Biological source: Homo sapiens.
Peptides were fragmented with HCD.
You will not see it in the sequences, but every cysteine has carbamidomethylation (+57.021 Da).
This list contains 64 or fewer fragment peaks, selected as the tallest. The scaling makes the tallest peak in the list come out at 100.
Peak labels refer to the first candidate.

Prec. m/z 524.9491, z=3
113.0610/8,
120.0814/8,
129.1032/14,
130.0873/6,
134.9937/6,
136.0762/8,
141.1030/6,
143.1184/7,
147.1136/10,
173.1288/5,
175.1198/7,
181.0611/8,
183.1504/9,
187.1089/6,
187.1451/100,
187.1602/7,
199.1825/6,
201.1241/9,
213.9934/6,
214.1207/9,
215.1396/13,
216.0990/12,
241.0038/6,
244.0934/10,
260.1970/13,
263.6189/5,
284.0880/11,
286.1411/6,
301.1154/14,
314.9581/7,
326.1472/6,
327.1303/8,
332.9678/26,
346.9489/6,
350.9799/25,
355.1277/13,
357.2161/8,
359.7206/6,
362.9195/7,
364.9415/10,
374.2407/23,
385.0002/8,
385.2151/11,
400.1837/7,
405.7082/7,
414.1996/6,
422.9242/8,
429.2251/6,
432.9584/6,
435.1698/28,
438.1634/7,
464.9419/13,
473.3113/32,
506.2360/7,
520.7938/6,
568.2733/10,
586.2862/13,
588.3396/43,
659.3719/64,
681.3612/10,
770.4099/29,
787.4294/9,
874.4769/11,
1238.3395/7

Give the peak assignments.
m/z 147.1136: y1+
m/z 260.1970: y2+
m/z 374.2407: y3+
m/z 473.3113: y4+
m/z 588.3396: y5+
m/z 659.3719: y6+
m/z 787.4294: y7+
m/z 874.4769: y8+
m/z 215.1396: b2+
m/z 586.2862: b6+
m/z 129.1032: y1-H2O+
m/z 130.0873: y1-NH3+
m/z 357.2161: y3-NH3+
m/z 770.4099: y7-NH3+
m/z 385.2151: y7-H2O++
m/z 429.2251: y8-NH3++
m/z 520.7938: y10-H2O++
m/z 568.2733: b6-H2O+
m/z 681.3612: b7-H2O+
m/z 187.1451: a2+
m/z 173.1288: int LS-CO
m/z 201.1241: int LS
m/z 214.1207: int VN
m/z 216.0990: int SQ
m/z 244.0934: int GDA
m/z 286.1411: int ADV
m/z 301.1154: int QGD
m/z 400.1837: int ADVN
m/z 414.1996: int LQGD

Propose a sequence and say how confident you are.
1) TLQGDALSQADVNLK [almost certain]

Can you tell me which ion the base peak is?
m/z 187.1451, ion a2+, the first 2 residues (TL), charge 1+, minus CO.